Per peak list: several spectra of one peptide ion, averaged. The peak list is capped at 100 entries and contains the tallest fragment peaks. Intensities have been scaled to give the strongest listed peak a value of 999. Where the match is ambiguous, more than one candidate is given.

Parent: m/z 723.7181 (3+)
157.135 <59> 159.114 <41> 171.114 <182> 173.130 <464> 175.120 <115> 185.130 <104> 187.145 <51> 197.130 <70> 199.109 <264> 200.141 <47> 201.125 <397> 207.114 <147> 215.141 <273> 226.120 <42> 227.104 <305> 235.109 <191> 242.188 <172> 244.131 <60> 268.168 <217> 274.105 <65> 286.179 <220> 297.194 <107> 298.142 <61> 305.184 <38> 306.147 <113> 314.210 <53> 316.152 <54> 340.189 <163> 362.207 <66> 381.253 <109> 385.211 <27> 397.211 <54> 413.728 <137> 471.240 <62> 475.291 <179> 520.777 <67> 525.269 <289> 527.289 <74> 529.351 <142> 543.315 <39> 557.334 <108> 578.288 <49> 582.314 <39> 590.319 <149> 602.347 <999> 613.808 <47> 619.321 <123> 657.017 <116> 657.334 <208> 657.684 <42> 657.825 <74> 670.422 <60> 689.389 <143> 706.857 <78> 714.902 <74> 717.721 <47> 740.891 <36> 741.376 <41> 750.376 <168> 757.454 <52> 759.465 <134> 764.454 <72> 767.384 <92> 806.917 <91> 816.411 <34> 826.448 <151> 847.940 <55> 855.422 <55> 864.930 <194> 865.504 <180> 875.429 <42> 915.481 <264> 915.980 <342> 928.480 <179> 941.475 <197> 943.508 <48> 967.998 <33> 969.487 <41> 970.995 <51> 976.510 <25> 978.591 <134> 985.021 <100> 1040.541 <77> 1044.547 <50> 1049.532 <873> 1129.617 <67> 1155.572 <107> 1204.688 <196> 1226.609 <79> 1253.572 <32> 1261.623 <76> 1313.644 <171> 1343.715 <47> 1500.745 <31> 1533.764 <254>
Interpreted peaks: 173.130 (a2), 201.125 (b2), 941.475 (y9), 928.480 (y18++), 475.291 (y5), 1313.644 (y13), 750.376 (y15++), 826.448 (y8), 590.319 (y6), 689.389 (y7), 413.728 (y8++), 619.321 (y18+++), 657.017 (y19+++), 557.334 (b5), 1155.572 (y11), 985.021 (y19++), 806.917 (y16++), 1226.609 (y12), 706.857 (y14++), 1040.541 (y10), 520.777 (y10++), 1129.617 (b11), 362.207 (y4), 274.105 (internal-SAD), 471.240 (y9++), 298.142 (internal-DLS-H2O), 670.422 (b6), 855.422 (y17-H2O++), 847.940 (b16++), 316.152 (internal-DLS), 314.210 (b3), 757.454 (b7), 578.288 (y11++), 613.808 (y12++), 1343.715 (b13), 200.141 (y2-H2O), 717.721 (p-H2O+++), 741.376 (y15-H2O++), 305.184 (y3), 740.891 (b14++), 967.998 (b19-NH3++), 385.211 (internal-VDLG), 976.510 (b19++)
Rank 1: SILKDLSVSADVDHVDLGSAK - 0.99
Chemical formula: C93H157N25O34; Calculated mass: 2168.1325 Da; Matched intensity: 35%

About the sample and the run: Sample from Escherichia coli. Fragmentation: HCD.